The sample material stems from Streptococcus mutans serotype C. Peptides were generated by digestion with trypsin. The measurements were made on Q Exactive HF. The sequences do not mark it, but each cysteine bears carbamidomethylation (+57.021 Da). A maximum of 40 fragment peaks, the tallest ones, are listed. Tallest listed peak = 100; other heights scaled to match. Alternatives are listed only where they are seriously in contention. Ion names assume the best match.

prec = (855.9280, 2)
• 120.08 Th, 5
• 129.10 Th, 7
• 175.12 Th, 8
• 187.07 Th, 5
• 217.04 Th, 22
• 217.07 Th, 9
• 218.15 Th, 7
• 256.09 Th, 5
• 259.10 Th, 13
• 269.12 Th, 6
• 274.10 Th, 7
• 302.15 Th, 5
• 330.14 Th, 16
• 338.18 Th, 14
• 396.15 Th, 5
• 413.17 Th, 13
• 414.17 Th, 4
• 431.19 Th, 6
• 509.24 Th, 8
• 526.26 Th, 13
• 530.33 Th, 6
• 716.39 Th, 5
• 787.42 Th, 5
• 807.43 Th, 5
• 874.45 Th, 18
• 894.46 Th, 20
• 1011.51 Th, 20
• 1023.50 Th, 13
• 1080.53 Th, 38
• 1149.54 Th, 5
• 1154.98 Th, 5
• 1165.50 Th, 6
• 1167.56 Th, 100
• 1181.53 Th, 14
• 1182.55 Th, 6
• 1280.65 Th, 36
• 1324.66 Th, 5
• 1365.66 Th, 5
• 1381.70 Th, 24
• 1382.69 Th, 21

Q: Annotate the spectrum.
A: 129.10 = y1-H2O, 187.07 = b2, 218.15 = y2, 256.09 = b3-H2O, 274.10 = b3, 530.33 = y5, 716.39 = y7, 787.42 = y8, 874.45 = y9, 1011.51 = y10, 1181.53 = b12, 1365.66 = b14

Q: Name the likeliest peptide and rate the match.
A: {"DASLAELHSAADIAQAK": "fairly confident"}
Looks chimeric with: GSNATISGESLNLEYR, charge 2, m/z 855.92; its peaks: 175.12 = y1, 259.10 = b3, 330.14 = b4, 338.18 = y2, 431.19 = b5, 807.43 = y6, 894.46 = y7, 1023.50 = y8, 1080.53 = y9, 1167.56 = y10, 1280.65 = y11